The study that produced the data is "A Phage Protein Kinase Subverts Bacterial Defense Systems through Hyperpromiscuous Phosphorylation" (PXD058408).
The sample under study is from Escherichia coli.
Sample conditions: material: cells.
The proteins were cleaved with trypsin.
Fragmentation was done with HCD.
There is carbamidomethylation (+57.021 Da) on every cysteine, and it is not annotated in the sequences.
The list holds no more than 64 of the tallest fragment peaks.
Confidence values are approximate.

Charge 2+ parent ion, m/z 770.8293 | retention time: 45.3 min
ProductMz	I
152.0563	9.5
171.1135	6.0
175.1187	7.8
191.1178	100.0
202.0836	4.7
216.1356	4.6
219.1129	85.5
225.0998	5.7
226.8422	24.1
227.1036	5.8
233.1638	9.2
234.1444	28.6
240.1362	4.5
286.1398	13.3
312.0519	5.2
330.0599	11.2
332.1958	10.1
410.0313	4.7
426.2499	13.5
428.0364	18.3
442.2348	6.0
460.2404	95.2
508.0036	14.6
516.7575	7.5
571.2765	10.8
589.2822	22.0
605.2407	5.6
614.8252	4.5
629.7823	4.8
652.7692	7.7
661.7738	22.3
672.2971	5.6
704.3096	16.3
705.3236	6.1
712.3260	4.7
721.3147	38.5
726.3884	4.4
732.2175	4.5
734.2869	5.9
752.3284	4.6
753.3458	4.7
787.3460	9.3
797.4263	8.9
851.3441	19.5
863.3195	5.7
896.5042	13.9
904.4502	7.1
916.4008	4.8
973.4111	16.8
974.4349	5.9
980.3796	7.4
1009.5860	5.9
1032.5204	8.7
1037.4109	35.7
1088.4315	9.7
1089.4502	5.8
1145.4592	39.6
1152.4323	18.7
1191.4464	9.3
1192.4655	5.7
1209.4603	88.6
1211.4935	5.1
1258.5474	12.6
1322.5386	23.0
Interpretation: AFLGDGEM[Oxidation]DEPESK [firm]
Modified residues: oxidation on M8 | Precursor mass error: +2.7 ppm | Intensity explained: 70% | Source protein: Pyruvate dehydrogenase E1 component (aceE, P0AFG9) | Residues: 227-240 | Order not shown by the fragments: A1-F2, P11-E12, S13-K14
Peak labels:
  171.1135 LG internal
  191.1178 a2
  216.1356 y2-H2O
  219.1129 b2
  227.1036 EP internal
  234.1444 y2
  286.1398 LGD internal
  332.1958 b3
  460.2404 y4
  571.2765 y5-H2O
  589.2822 y5
  652.7692 y12-H2O^2
  661.7738 y12^2
  672.2971 b7-H2O
  704.3096 y6
  787.3460 y7-CH4SO
  851.3441 y7
  973.4111 y9-CH4SO
  980.3796 y8
  1037.4109 y9
  1088.4315 y10-CH4SO
  1145.4592 y11-CH4SO
  1152.4323 y10
  1191.4464 y11-H2O
  1209.4603 y11
  1258.5474 y12-CH4SO
  1322.5386 y12